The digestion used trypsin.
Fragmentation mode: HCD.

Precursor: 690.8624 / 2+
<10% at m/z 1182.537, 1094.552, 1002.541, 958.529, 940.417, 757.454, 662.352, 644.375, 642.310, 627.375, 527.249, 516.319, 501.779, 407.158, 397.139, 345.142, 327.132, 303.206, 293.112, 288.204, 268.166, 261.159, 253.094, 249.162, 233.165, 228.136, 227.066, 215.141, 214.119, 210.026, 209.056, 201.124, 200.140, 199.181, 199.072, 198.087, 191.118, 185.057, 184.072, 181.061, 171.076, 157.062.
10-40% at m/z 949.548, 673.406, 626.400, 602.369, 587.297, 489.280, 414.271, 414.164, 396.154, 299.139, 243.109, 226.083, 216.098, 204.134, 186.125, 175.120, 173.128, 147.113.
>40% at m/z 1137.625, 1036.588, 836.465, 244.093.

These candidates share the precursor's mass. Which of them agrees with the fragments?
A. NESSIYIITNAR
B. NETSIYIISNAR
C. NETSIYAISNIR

The answer is NETSIYAISNIR, option C.

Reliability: 0.99
Assigned peaks: 173.128 int SI-CO; 175.120 y1+; 200.140 int NI-CO; 201.124 int SI; 216.098 a2+; 226.083 b2-H2O+; 227.066 b2-NH3+; 228.136 int NI; 244.093 b2+; 288.204 y2+; 327.132 b3-H2O+; 345.142 b3+; 414.164 b4-H2O+; 489.280 y4+; 527.249 b5-H2O+; 602.369 y5+; 673.406 y6+; 836.465 y7+; 949.548 y8+; 1036.588 y9+; 1137.625 y10+